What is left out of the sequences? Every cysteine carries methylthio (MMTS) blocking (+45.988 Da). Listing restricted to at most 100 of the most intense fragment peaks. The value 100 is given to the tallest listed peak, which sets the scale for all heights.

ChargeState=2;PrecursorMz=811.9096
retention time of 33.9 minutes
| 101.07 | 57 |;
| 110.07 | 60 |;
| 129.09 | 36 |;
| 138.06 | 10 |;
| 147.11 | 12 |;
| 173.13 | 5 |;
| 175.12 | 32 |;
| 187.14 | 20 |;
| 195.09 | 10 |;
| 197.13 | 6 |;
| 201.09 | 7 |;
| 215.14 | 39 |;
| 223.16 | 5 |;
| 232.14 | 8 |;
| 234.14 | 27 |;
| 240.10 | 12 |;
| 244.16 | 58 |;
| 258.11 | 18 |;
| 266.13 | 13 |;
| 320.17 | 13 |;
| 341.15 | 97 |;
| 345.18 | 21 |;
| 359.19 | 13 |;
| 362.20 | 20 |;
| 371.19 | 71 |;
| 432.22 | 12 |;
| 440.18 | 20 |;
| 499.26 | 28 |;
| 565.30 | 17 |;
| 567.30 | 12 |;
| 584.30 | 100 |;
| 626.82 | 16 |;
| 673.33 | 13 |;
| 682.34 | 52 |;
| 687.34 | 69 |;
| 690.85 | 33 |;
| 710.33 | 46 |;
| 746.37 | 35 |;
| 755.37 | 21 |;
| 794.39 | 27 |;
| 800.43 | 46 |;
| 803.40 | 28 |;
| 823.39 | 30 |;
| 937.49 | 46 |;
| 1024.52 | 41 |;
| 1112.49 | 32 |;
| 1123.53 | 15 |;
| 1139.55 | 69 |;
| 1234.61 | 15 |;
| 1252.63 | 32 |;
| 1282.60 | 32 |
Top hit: IEQIDSHISTHQSK
Probability correct: 99%
Also possible: none in contention
Modifications: none
Theoretical neutral mass: 1621.8060 Da
Precursor mass error: -0.8 ppm
Share of listed intensity explained: 55%
Residues whose order the peaks leave open: S9-T10
Fragment matches: 110.07: imm H; 147.11: y1; 215.14: a2; 234.14: y2; 240.10: int EQ-H2O; 258.11: int EQ; 266.13: int HQ; 345.18: y3-NH3; 362.20: y3; 371.19: b3; 499.26: y4; 626.82: y11^2; 682.34: y12-NH3^2; 687.34: y6; 690.85: y12^2; 746.37: y13-H2O^2; 755.37: y13^2; 800.43: y7; 803.40: precursor-NH3^2; 823.39: b7; 937.49: y8; 1024.52: y9; 1139.55: y10; 1234.61: y11-H2O; 1252.63: y11

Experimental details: The sample analysed here came from Gallus gallus. Recorded for this sample: strain: specific-pathogen-free White Leghorn; material: spleen; time: 4 days post-infection. Digestion was done with trypsin. Instrument | Q Exactive.